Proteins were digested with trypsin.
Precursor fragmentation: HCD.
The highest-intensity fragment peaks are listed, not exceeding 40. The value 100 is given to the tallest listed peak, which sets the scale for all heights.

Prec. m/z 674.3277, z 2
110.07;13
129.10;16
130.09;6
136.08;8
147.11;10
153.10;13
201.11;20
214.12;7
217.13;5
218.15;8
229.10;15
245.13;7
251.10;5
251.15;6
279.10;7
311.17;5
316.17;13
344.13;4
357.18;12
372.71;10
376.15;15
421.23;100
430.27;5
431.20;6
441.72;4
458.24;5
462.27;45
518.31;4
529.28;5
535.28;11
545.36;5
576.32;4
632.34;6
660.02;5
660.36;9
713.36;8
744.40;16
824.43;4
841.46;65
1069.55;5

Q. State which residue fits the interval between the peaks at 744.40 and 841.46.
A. A gap of 97.06 fits proline (P), residue mass 97.05.

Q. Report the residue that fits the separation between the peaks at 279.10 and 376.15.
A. Gap 97.05: proline (P), residue mass 97.05.

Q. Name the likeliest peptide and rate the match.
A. YDPMPPESQRK - 0.99

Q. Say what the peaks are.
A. 147.11: y1+, 518.31: y4+, 744.40: y6+, 372.71: y6++, 841.46: y7+, 421.23: y7++, 1069.55: y9+, 535.28: y9++, 279.10: b2+, 376.15: b3+, 129.10: y1-H2O+, 130.09: y1-NH3+, 824.43: y7-NH3+, 251.10: a2+, 201.11: internal PM-CO, 229.10: internal PM, 344.13: internal DPM, 136.08: imm. Y

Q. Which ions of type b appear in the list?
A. b2 and b3.

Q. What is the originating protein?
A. 1-phosphatidylinositol 4,5-bisphosphate phosphodiesterase gamma-2 (PLCG2, P16885), residues 1048 to 1058.

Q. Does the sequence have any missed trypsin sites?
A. The missed-cleavage count is 1, with no cut after R10.

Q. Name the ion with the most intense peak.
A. Peak at m/z 421.23, assigned y7++: the last 7 residues (PPESQRK), charge 2+.